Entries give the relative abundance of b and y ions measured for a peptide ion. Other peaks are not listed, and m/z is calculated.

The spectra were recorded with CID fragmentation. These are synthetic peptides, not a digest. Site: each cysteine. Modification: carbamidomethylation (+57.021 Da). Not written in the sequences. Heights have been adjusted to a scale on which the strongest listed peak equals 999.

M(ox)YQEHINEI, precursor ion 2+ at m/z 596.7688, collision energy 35
261.145 30 y2
311.106 30 b2
375.187 40 y3
439.165 30 b3
466.700 50 b7++
523.251 30 y8++
531.221 999 b8++
568.207 30 b4
625.330 30 y5
705.266 30 b5
754.373 40 y6
818.350 100 b6
882.432 40 y7
932.393 140 b7
1045.495 10 y8
1061.436 70 b8

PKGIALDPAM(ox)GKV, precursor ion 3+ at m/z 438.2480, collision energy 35
226.155 10 b2
290.694 70 b6++
303.203 30 y3
309.668 999 y6++
348.208 769 b7++
367.181 280 y7++
396.261 40 b4
423.723 40 y8++
450.238 100 y4
459.242 20 y9++
467.298 40 b5
505.771 50 b10++
521.275 70 y5
534.281 20 b11++
580.382 140 b6
598.329 190 b12++
608.342 10 y12++
618.328 619 y6
695.409 440 b7
733.355 110 y7

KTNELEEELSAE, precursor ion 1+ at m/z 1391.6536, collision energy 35
473.235 10 b4
586.320 50 b5
715.362 120 b6
844.405 150 b7
919.425 20 y8
973.447 290 b8
1086.531 849 b9
1173.563 559 b10
1244.600 999 b11

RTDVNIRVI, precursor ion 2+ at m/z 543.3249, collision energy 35
231.170 40 y2
258.156 50 b2
350.193 40 b6++
357.237 20 y6++
373.183 859 b3
387.271 50 y3
414.751 110 y7++
428.243 839 b7++
465.274 60 y8++
472.251 140 b4
477.778 190 b8++
500.355 60 y4
586.294 330 b5
614.398 90 y5
699.378 170 b6
713.467 999 y6
828.494 150 y7
929.541 170 y8

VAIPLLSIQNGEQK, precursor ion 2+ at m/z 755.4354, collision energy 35
284.197 20 b3
461.235 20 y4
494.334 40 b5
575.278 50 y5
607.418 80 b6
613.841 999 y11++
670.383 150 y12++
694.450 20 b7
703.337 80 y6
807.534 20 b8
816.421 50 y7
903.453 180 y8
935.592 30 b9
1016.537 70 y9
1049.635 20 b10
1226.674 230 y11
1235.699 10 b12
1363.758 10 b13

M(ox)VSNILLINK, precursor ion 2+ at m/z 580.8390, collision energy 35
247.111 220 b2
261.156 380 y2
334.143 80 b3
357.250 20 y6++
374.240 460 y3
448.186 50 b4
487.324 539 y4
561.270 320 b5
600.408 529 y5
674.354 190 b6
713.492 140 y6
787.438 220 b7
827.535 270 y7
900.522 290 b8
914.567 999 y8
1013.635 40 y9
1014.565 60 b9

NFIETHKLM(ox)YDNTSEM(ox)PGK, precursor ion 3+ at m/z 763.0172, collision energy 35
262.119 50 b2
301.187 100 y3
375.203 70 b3
448.222 40 y4
492.269 20 b8++
504.245 40 b4
565.787 20 b9++
577.265 30 y5
579.243 10 y10++
605.293 20 b5
647.318 40 b10++
652.760 20 y11++
664.297 120 y6
704.832 160 b11++
709.302 50 y12++
742.352 999 b6
773.350 40 y13++
812.377 20 b13++
841.879 110 y14++
855.893 20 b14++
870.447 30 b7
879.388 100 y8
892.403 180 y15++
920.415 50 b15++
956.924 310 y16++
983.531 20 b8
994.415 190 y9
1013.466 210 y17++
1070.969 10 b18++
1130.566 10 b9
1157.478 40 y10
1304.513 10 y11
1417.597 10 y12

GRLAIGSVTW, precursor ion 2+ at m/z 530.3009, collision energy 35
205.097 430 y1
214.130 20 b2
306.145 759 y2
327.214 30 b3
377.732 30 b8++
398.251 160 b4
405.213 110 y3
428.256 270 b9++
492.245 40 y4
511.335 390 b5
549.267 190 y5
568.357 70 b6
655.389 140 b7
662.351 140 y6
733.388 10 y7
754.457 929 b8
846.472 30 y8
855.505 999 b9

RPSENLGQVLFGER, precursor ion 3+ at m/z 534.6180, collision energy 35
175.119 10 y1
304.162 30 y2
311.171 60 y5++
349.185 40 b6++
361.183 350 y3
377.696 80 b7++
424.735 40 y7++
441.725 290 b8++
453.246 40 y8++
470.236 20 b4
491.259 919 b9++
508.251 539 y4
509.788 130 y9++
547.801 969 b10++
584.279 30 b5
621.336 999 y5
649.846 40 b12++
697.363 60 b6
714.367 30 b13++
720.404 160 y6
754.384 40 b7
848.462 40 y7
882.443 100 b8
905.484 20 y8
981.511 70 b9